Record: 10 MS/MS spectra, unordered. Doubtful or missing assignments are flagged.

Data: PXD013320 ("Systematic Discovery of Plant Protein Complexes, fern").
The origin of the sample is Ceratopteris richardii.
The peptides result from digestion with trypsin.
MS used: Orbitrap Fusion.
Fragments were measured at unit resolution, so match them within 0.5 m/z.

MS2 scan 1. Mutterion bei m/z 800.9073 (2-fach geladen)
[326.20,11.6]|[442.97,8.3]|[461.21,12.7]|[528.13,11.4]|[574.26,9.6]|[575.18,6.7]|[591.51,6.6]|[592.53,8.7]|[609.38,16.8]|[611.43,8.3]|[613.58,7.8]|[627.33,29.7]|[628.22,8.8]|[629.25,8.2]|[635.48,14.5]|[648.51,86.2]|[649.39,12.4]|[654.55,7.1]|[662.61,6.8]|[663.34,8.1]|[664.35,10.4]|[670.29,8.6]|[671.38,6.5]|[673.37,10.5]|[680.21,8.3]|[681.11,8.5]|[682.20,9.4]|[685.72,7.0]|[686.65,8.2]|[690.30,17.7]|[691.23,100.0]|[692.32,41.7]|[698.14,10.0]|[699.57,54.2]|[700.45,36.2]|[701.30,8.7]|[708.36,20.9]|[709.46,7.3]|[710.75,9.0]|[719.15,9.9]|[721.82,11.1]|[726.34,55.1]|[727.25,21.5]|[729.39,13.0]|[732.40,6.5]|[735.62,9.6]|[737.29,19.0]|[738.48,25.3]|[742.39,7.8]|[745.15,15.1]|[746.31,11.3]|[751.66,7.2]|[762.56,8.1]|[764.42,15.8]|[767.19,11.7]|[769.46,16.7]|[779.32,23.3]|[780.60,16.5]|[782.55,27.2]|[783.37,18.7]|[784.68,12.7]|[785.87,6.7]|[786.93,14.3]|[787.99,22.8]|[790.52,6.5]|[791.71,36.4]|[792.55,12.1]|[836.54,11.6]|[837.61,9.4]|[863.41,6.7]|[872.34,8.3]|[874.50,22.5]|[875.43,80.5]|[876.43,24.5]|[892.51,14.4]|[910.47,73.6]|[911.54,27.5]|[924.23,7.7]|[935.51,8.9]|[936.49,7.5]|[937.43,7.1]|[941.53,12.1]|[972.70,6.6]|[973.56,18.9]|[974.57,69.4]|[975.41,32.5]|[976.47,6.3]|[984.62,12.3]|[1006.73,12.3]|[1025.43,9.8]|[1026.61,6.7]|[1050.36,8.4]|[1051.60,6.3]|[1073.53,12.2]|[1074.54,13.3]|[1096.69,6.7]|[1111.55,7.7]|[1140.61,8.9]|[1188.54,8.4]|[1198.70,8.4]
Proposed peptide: DSPLDVVAIN[Deamidated]DTGGVK
Chance of being right: 98%
Precursor error: +0.5 ppm
Intensity explained: 42%
Measured neutral mass: 1599.800 Da
Explained peaks: y5 at 461.21, b5 at 528.13, b6 at 627.33, b6 isotope at 628.22, y7 at 691.23, y7 isotope at 692.32, b7-H2O at 708.36, b7-H2O isotope at 709.46, b7 at 726.34, b7 isotope at 727.25, parent-H2O++ at 791.71, y9 at 875.43, y9 isotope at 876.43, b9-H2O at 892.51, b9 at 910.47, b9 isotope at 911.54, y10 at 974.57, y10 isotope at 975.41, b10 at 1025.43, b10 isotope at 1026.61, y11 at 1073.53, b11 at 1140.61, y12 at 1188.54

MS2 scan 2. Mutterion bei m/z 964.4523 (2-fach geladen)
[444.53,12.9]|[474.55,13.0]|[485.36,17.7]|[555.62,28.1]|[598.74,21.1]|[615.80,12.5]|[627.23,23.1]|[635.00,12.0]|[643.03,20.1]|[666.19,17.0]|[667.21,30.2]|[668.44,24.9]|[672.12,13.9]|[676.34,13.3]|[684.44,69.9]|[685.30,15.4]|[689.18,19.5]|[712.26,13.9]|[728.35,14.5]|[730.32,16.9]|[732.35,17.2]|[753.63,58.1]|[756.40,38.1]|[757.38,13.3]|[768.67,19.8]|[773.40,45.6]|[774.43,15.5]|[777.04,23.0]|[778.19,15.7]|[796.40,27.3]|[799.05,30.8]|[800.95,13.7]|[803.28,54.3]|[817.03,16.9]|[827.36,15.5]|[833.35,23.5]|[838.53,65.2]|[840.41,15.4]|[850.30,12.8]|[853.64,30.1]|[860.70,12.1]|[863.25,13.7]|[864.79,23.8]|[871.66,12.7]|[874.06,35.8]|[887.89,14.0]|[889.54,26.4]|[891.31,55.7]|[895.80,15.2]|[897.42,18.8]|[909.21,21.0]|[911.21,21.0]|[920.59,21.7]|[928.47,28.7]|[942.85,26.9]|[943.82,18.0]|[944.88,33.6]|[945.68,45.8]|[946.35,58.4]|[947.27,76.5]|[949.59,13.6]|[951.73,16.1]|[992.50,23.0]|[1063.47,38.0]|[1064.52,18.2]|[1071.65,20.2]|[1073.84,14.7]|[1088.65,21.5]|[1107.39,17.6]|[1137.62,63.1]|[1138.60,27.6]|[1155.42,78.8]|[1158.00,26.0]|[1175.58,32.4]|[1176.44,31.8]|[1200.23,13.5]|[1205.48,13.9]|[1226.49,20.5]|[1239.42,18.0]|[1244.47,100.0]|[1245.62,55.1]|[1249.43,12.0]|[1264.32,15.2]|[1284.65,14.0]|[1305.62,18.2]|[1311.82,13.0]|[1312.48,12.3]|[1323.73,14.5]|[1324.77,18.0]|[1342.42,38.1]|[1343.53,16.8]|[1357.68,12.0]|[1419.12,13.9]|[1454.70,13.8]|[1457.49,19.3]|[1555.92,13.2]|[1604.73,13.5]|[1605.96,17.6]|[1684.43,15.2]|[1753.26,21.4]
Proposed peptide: WGVNVQPYSGSPANFAAY
Chance of being right: 99%
Precursor error: -0.0 ppm
Intensity explained: 17%
Measured neutral mass: 1926.890 Da
Explained peaks: b6 at 684.44, b6 isotope at 685.30, y7 at 753.63, y8 at 840.41, y9 at 897.42, b10-NH3 at 1071.65, b10 at 1088.65, b11 at 1175.58, y12 at 1244.47, y12 isotope at 1245.62, y14-NH3 at 1454.70, b15 at 1604.73

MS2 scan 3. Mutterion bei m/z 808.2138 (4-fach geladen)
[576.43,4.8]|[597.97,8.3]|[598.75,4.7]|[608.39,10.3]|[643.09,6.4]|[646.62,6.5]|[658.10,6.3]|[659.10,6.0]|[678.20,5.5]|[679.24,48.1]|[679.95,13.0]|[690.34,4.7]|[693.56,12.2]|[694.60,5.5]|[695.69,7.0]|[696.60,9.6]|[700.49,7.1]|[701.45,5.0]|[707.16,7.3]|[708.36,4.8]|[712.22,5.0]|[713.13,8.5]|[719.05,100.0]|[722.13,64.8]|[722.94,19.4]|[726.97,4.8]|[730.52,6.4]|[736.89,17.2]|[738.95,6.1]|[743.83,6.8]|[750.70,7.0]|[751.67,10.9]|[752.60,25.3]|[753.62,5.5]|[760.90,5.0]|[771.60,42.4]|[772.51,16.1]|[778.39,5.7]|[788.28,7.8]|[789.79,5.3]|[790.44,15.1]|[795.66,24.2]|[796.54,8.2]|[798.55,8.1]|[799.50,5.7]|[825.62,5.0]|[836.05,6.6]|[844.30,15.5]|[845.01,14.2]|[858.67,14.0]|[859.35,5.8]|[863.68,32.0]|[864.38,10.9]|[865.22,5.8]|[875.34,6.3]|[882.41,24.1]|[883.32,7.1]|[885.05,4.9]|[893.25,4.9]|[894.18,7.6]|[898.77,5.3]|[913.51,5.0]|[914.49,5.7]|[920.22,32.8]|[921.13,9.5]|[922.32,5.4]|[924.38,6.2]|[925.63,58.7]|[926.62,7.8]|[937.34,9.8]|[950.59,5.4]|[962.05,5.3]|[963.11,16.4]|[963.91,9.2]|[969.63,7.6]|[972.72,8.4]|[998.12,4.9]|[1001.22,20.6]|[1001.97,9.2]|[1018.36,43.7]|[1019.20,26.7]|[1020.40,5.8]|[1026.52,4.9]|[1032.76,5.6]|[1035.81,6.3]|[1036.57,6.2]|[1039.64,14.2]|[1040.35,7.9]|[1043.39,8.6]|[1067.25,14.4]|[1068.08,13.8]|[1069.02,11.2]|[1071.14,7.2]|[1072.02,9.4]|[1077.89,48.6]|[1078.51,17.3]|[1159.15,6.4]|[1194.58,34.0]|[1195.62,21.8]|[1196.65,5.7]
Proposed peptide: LDNLEATRPAIPVLLAVGAVHQHLIQNGLR with an M+1 precursor
Chance of being right: 98%
Intensity explained: 41%
Measured neutral mass: 3228.826 Da (M+1 peak)
Explained peaks: b11++ at 597.97, y19+++ at 679.24, y12++ at 693.56, y6 at 700.49, y13++ at 722.13, b14++ at 752.60, y14++ at 771.60, y24+++ at 858.67, y16++ at 863.68, y25+++ at 882.41, b8 at 913.51, y17++ at 920.22, y26+++ at 925.63, y8 at 950.59, y27+++ at 963.11, y28+++ at 1001.22, y19++ at 1018.36, b21-H2O++ at 1067.25, y9 at 1078.51, b11 at 1194.58, b11 isotope at 1195.62

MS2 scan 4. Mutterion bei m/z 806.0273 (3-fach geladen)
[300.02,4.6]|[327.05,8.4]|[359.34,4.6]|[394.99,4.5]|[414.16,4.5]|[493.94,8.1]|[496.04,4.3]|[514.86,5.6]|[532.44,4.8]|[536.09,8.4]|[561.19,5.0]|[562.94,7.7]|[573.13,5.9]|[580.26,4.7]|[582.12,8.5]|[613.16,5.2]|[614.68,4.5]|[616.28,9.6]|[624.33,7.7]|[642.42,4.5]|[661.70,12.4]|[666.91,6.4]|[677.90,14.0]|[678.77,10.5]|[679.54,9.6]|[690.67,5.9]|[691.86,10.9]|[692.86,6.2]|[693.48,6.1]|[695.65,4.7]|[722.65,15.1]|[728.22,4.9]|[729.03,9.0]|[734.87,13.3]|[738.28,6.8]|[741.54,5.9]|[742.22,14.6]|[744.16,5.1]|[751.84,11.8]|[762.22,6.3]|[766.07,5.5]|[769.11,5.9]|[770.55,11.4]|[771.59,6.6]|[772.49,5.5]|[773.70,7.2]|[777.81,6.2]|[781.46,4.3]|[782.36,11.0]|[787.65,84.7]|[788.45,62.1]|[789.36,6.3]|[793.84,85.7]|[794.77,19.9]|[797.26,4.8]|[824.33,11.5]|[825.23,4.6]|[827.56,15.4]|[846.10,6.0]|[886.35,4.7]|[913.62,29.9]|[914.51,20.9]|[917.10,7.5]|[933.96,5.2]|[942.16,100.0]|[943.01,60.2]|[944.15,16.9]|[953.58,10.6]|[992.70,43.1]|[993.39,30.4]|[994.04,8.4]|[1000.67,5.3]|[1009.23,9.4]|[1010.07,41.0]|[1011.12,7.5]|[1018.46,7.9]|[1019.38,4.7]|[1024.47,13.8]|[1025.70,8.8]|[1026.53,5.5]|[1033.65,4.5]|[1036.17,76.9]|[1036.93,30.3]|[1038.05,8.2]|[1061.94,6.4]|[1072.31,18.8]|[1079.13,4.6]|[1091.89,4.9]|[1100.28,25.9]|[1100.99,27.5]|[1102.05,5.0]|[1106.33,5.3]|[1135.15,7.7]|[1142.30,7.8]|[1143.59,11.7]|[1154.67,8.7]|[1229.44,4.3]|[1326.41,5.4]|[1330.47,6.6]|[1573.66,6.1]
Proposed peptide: QSGASTGGDAEQATEAEYEDAAKK with an M+2 precursor
Chance of being right: 90%
Intensity explained: 26%
Measured neutral mass: 2415.060 Da (M+2 peak)
Explained peaks: b4-NH3 at 327.05, b5-NH3 at 414.16, y7 at 824.33, y7 isotope at 825.23, y15++ at 827.56, y17++ at 913.62, y18++ or b19++ at 942.16, y8 at 953.58, y19++ at 992.70, y9 at 1024.47, y20++ at 1036.17, y22++ at 1100.28, y23++ at 1143.59

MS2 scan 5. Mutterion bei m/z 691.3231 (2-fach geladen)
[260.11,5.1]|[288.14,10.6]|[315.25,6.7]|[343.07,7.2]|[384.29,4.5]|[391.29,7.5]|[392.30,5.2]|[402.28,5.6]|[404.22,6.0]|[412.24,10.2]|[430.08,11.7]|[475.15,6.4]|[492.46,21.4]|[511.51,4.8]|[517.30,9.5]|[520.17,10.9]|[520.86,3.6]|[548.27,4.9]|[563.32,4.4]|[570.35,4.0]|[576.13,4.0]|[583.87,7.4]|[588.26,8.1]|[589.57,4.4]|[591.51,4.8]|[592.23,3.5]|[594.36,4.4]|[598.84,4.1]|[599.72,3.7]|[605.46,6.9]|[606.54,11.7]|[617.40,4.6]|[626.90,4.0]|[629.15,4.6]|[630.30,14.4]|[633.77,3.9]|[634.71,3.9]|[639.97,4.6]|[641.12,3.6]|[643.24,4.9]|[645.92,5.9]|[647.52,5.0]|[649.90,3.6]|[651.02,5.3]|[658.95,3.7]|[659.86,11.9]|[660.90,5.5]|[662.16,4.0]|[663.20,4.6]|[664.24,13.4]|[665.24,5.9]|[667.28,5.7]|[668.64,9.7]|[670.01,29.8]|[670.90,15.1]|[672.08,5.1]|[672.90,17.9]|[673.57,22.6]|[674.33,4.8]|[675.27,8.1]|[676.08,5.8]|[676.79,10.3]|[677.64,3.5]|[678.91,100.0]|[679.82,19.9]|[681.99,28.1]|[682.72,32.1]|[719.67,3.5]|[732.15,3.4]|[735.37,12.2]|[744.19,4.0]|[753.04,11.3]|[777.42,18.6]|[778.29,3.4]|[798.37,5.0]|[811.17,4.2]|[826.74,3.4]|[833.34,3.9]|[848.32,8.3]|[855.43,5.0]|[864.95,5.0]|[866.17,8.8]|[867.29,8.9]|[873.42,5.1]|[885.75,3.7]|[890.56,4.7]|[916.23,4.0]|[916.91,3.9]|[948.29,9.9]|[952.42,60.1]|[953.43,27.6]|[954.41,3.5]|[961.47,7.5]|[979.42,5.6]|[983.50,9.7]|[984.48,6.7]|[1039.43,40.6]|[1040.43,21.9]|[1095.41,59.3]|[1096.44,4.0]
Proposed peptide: N[Deamidated]GGISPGGFNFDAK
Chance of being right: 98%
Precursor error: +0.5 ppm
Intensity explained: 20%
Measured neutral mass: 1380.632 Da
Explained peaks: b4 at 343.07, b5-H2O at 412.24, b5 at 430.08, y10++ at 520.17, y5 at 594.36, y7 at 798.37, y8 at 855.43, y9 at 952.42, y9 isotope at 953.43, y10 at 1039.43, y10 isotope at 1040.43

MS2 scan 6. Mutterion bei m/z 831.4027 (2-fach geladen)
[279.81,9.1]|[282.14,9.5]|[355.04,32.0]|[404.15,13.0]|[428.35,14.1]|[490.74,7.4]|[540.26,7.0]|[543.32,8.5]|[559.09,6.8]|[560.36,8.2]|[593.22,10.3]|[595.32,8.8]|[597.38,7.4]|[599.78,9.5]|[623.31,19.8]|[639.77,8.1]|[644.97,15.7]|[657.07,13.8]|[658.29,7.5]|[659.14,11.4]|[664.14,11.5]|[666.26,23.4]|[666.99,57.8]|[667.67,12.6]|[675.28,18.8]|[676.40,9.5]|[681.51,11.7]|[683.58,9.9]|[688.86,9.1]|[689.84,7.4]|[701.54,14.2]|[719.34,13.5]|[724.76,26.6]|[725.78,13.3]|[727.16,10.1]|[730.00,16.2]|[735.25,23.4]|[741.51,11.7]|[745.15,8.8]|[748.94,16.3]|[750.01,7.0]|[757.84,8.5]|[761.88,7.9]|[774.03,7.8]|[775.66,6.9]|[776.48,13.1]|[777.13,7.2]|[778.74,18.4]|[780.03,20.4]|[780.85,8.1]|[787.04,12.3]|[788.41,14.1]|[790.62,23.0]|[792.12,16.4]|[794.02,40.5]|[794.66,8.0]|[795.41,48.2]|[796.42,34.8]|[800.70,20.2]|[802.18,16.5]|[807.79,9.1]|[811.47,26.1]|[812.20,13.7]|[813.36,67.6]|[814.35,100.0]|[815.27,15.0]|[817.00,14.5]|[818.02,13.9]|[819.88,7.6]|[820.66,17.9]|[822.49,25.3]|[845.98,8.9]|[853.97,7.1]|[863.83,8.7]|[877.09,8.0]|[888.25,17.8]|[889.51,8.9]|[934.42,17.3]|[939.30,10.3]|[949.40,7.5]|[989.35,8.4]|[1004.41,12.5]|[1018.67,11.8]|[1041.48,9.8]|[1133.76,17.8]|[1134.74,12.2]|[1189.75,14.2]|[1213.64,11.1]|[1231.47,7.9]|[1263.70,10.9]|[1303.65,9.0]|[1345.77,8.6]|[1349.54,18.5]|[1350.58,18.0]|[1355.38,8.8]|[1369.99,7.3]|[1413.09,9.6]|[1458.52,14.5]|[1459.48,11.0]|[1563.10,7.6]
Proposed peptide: NVVSEETQTDQNLGK
Chance of being right: 99%
Precursor error: +0.3 ppm
Intensity explained: 9%
Measured neutral mass: 1660.791 Da
Explained peaks: y12++ at 675.28, parent-H2O++ at 822.49, y9 at 1004.41, b11 at 1231.47, b12 at 1345.77, y12 at 1349.54, y12 isotope at 1350.58, b13 at 1458.52, b13 isotope at 1459.48

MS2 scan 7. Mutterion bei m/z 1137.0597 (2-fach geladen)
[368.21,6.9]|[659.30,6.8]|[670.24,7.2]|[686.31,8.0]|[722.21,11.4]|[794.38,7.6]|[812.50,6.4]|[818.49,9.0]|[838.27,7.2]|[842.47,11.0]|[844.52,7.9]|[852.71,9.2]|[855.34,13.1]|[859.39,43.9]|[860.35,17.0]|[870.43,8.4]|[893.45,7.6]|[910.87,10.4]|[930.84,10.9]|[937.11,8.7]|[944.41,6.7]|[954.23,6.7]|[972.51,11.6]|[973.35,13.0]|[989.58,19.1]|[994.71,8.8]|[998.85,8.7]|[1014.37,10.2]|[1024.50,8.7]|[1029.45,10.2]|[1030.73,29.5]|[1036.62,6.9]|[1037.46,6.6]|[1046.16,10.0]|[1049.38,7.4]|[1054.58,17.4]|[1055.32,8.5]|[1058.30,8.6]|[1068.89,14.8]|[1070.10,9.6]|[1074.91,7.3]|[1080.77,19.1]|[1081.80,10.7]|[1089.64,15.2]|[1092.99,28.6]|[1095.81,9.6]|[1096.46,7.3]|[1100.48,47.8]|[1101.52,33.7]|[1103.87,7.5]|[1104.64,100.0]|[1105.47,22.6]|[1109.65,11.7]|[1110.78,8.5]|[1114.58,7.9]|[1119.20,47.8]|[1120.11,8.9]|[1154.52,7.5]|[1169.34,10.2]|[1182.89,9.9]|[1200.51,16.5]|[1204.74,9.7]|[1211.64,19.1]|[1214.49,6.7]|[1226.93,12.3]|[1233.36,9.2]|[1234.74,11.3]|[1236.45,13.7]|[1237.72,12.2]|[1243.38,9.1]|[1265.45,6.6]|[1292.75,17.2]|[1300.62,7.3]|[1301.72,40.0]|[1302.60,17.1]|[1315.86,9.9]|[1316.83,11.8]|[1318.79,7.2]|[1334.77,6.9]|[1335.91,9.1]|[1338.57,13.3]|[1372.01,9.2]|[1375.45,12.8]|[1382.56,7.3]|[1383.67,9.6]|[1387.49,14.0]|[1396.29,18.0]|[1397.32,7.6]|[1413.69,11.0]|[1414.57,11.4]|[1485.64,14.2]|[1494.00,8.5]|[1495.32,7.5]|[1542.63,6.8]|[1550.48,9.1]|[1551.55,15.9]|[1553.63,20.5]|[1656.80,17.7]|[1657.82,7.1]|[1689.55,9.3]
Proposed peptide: NAVDSEGGEITVAAVHSM[Oxidation]ELVK with an M+1 precursor
Chance of being right: 65%
Close rivals: N[Deamidated]AVDSEGGEITVAAVHSM[Oxidation]ELVK, probability 30%
Measured neutral mass: 2272.105 Da (M+1 peak)
Explained peaks, taking the likeliest candidate: y6 at 722.21, y7 or b9 at 859.39, y17++ at 893.45, y18++ at 937.11, a10 at 944.41, b10-H2O at 954.23, b10 at 972.51, y19++ at 994.71, y9 at 1029.45, b11-H2O at 1055.32, y10 at 1100.48, y10 isotope at 1101.52, b12-H2O at 1154.52, b13 at 1243.38, y12 at 1300.62, y13 or b15 at 1413.69, y14 at 1542.63, y16 at 1656.80, y16 isotope at 1657.82

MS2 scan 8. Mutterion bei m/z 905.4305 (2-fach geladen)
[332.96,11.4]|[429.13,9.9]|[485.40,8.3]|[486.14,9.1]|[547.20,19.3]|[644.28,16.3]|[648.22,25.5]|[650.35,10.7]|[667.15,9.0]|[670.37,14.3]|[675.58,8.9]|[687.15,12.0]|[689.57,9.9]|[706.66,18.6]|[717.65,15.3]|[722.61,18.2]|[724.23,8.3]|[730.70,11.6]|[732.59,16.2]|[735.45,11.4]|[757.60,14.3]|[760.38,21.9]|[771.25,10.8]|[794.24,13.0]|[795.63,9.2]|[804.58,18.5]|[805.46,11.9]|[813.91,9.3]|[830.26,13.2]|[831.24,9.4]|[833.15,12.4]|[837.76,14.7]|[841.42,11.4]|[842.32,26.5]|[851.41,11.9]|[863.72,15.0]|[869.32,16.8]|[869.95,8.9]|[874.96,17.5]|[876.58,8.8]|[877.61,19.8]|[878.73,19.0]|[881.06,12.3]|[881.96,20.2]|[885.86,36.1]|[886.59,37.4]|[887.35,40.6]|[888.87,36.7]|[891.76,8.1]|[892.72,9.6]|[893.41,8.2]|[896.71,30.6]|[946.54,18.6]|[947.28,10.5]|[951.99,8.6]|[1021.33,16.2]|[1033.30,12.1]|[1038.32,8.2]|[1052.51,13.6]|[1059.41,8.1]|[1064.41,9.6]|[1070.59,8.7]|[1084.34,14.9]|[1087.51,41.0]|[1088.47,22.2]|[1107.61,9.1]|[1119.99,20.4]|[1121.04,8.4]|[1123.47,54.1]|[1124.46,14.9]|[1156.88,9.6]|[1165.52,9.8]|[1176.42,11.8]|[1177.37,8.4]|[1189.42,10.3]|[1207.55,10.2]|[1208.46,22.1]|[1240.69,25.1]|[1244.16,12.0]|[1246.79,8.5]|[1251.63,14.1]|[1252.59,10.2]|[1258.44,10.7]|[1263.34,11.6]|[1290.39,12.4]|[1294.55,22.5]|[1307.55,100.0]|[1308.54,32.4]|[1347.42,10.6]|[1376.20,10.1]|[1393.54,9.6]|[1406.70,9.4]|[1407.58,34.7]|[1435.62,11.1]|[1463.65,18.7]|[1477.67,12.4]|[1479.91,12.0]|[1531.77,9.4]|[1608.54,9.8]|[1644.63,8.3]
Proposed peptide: SNMAVGYNNVNVEAATR
Chance of being right: 99%
Precursor error: -0.6 ppm
Intensity explained: 21%
Measured neutral mass: 1808.846 Da
Explained peaks: b3 at 332.96, b5-NH3 at 486.14, y5 at 547.20, y7 at 760.38, y8-H2O at 841.42, parent-H2O++ at 896.71, y10 at 1087.51, y10 isotope at 1088.47, y12 at 1307.55, y12 isotope at 1308.54, y13 at 1406.70, b14 at 1463.65, y14 at 1477.67

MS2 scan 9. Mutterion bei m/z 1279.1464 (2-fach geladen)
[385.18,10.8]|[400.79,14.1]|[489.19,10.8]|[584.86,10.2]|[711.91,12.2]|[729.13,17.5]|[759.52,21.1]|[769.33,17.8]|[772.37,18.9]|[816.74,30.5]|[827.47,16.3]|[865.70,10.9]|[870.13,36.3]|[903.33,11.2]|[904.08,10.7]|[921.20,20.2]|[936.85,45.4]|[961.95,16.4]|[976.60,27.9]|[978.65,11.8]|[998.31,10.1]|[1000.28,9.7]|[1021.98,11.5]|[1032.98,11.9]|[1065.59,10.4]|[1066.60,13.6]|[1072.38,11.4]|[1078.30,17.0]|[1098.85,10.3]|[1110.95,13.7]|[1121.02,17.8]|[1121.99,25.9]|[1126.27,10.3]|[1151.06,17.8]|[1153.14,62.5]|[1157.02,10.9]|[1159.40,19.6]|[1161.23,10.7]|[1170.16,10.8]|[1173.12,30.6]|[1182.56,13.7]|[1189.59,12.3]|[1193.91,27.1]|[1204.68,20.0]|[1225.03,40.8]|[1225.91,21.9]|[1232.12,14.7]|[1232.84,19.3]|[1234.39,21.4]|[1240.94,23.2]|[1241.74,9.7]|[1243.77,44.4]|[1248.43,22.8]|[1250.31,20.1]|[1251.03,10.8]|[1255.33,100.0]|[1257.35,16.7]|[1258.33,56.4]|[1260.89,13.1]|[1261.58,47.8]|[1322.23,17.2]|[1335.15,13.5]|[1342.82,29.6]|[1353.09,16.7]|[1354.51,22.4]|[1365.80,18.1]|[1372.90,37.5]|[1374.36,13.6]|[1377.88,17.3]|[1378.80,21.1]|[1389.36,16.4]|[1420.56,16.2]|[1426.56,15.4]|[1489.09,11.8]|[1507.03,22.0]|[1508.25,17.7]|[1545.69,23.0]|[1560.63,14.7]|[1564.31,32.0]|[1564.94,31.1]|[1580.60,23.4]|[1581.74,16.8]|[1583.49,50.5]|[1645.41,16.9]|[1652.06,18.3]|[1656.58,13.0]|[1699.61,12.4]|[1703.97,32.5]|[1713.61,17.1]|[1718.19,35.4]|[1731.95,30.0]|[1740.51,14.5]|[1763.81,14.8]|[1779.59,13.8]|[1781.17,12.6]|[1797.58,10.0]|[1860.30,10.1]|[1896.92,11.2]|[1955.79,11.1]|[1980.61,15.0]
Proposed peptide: SAFPGGFAWEVLEVYSGPPTVAFK with an M+1 precursor
Chance of being right: 35%
Close rivals: PMLNLMQSTTSPPFNPPRPFQR with an M+1 precursor, probability 10%; none of these, probability 55%
Measured neutral mass: 2556.278 Da (M+1 peak)
Explained peaks, taking the likeliest candidate: b4-H2O at 385.18, a6 at 489.19, y7 at 759.52, y8 at 816.74, b9-H2O or y9 at 903.33, y10 at 1066.60, y21++ at 1126.27

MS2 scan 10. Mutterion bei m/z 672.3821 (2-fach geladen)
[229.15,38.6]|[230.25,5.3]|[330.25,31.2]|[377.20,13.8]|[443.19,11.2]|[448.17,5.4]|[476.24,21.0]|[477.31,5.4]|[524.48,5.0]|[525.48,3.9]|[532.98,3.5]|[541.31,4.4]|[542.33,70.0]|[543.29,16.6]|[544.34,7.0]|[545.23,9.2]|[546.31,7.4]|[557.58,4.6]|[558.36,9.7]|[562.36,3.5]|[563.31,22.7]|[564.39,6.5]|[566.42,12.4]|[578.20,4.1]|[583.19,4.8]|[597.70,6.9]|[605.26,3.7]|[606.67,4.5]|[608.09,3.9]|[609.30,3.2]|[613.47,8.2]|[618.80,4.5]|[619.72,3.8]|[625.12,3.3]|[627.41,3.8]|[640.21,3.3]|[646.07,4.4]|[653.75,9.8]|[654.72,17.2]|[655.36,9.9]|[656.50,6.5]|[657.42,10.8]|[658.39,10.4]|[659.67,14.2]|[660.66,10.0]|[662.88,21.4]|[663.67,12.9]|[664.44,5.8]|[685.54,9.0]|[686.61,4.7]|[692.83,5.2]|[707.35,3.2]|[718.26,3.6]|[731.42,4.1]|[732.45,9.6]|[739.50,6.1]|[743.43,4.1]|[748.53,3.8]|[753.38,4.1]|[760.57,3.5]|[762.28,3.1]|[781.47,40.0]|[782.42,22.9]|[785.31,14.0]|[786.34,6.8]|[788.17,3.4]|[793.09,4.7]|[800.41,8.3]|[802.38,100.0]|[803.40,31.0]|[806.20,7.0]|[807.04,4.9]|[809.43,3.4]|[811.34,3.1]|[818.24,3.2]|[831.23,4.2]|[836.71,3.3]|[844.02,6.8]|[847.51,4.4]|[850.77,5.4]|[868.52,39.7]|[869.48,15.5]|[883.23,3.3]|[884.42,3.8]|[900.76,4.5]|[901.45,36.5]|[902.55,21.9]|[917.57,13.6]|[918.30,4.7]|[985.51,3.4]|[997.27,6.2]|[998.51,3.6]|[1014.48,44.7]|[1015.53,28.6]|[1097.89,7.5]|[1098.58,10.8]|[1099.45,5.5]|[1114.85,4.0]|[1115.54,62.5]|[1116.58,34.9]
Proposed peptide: VNYVSPAAVITPL
Chance of being right: 99%
Precursor error: -0.0 ppm
Intensity explained: 65%
Measured neutral mass: 1342.750 Da
Explained peaks: y2 at 229.15, y3 at 330.25, b3 at 377.20, y4 at 443.19, a4 at 448.17, b4 at 476.24, b4 isotope at 477.31, y5 at 542.33, y5 isotope at 543.29, b5-H2O at 545.23, b5 at 563.31, b5 isotope at 564.39, y6 at 613.47, b7 at 731.42, y8 at 781.47, y8 isotope at 782.42, b8-NH3 at 785.31, b8-NH3 isotope at 786.34, b8 at 802.38, b8 isotope at 803.40, y9 at 868.52, y9 isotope at 869.48, b9-NH3 at 884.42, b9 at 901.45, b9 isotope at 902.55, b10 at 1014.48, b10 isotope at 1015.53, b11-NH3 at 1098.58, b11-NH3 isotope at 1099.45, b11 at 1115.54, b11 isotope at 1116.58